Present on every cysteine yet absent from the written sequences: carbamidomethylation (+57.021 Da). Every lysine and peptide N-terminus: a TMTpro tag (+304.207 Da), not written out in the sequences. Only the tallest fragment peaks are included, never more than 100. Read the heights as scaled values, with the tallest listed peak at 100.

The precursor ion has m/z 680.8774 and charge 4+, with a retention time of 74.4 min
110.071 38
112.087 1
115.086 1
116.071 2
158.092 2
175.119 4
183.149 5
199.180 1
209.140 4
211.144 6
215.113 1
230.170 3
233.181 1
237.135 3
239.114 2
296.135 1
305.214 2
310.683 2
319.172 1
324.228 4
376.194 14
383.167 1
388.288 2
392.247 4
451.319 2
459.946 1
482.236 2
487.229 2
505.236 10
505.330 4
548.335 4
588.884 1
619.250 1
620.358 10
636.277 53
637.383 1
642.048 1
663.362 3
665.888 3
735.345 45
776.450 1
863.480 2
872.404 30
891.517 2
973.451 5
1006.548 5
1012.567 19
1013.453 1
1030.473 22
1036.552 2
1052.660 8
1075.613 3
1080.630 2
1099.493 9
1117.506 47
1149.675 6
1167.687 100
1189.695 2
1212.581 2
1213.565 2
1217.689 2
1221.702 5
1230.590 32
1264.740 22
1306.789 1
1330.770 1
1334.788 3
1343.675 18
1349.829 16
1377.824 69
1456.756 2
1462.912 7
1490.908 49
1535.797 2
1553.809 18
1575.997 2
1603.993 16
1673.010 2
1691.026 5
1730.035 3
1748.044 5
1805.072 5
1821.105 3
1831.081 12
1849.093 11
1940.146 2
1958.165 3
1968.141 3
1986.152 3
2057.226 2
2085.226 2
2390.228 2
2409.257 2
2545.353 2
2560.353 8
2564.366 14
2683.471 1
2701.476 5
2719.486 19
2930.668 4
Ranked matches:
* SLDKDPLLLSGTHVMEGSGR (99%)
Modifications: only the fixed ones; Elemental formula: C105[13C]14H200N28[15N]4O37S; Monoisotopic mass: 2719.4824 Da; Error: -0.7 ppm; Share of listed intensity explained: 85%; Cleavages seen: 18 of 19; Taxon: Rattus norvegicus
Fragment matches: 1167.687 b5+, 1377.824 b7+, 636.277 y6+, 1490.908 b8+, 1117.506 y11+, 735.345 y7+, 110.071 Imm-H, 1230.590 y12+, 872.404 y8+, 1264.740 b6+, 1030.473 y10+, 1553.809 y15+, 1343.675 y13+, 1603.993 b9+, 1349.829 a7+, 376.194 y4+, 1831.081 b12-H2O+, 1849.093 b12+, 505.236 y5+, 620.358 b3+, 1099.493 y11-H2O+, 1052.660 b4+, 1462.912 a8+, 1149.675 b5-H2O+, 211.144 internal PL, 973.451 y9+, 1691.026 b10+, 1748.044 b11+, 183.149 internal PL-CO, 324.228 internal PLL, 209.140 internal HV-CO, 548.335 internal DK, 175.119 y1+, 392.247 b1+, 505.330 b2+, 1968.141 b13-H2O+, 237.135 internal HV, 1730.035 b11-H2O+, 1821.105 a12+, 1958.165 a13+, 1986.152 b13+, 663.362 internal DKD, 158.092 y1-NH3+, 1212.581 y12-H2O+, 1213.565 y12-NH3+, 1456.756 y14+, 1673.010 b10-H2O+, 2085.226 b14+, 239.114 internal TH, 305.214 intact tag, 1575.997 a9+, 487.229 y9++, 2057.226 a14+, 1535.797 y15-H2O+, 619.250 y6-NH3+, 383.167 internal SGTH, 319.172 y3+, 776.450 internal LDKD, 296.135 internal GTH, 112.087 Imm-R-NH3, 215.113 y2-NH3+, 1013.453 y10-NH3+

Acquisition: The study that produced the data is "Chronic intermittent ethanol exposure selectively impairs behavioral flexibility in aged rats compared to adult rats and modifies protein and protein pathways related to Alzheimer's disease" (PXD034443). This sample is of Rattus norvegicus origin. Sample conditions: material: hippocampus; time: young adult (8 weeks old at start); tmt mix: ethanol gavage and water gavage rats; fraction: 6. Enzyme used for proteolysis: trypsin. Measured on Q Exactive HF.